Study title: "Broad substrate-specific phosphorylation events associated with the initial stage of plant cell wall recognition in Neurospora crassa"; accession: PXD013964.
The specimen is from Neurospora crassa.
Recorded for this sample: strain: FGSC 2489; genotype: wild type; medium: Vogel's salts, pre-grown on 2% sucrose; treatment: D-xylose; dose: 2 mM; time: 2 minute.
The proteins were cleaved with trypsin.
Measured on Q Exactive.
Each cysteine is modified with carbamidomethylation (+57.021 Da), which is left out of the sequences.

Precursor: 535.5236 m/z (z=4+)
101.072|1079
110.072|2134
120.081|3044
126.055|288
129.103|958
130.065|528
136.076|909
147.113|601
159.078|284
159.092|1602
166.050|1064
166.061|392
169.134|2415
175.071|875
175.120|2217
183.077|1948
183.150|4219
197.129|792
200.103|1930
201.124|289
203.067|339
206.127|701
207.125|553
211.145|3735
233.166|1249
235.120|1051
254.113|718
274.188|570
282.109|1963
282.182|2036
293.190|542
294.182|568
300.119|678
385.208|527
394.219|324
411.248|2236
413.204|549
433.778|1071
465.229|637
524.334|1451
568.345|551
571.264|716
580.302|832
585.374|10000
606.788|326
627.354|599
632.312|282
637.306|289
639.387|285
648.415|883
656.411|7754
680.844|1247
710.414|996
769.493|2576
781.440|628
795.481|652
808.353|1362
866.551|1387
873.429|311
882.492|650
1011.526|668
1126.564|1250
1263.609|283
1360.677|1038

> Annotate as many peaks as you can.
ion	m/z
y1 +R	175.120
y2 +V	274.188
y3 +H	411.248
y3(2+)	206.127
y4 +I	524.334
y5 +W	710.414
y6 +A	781.440
y7 +T	882.492
y8 +E	1011.526
y9 +D	1126.564
y10 +H	1263.609
y10(2+)	632.312
y11 +P	1360.677
y11(2+)	680.844
y15(2+)	873.429
b2 +AQ	200.103
b6	580.302
y3-NH3	394.219
b2-NH3	183.077
internal PPV	294.182
imm. Q	101.072
imm. H	110.072
imm. W	159.092

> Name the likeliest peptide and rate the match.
{"AQPPVSAQPHDETAWIHVR": 0.99}

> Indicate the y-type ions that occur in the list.
y1, y2, y3, y4, y5, y6, y7, y8, y9, y10, y11 and y15.

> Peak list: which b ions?
b2 and b6.

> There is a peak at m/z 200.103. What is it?
The identity of the m/z 200.103 peak is b2: the first 2 residues (AQ), charge 1+.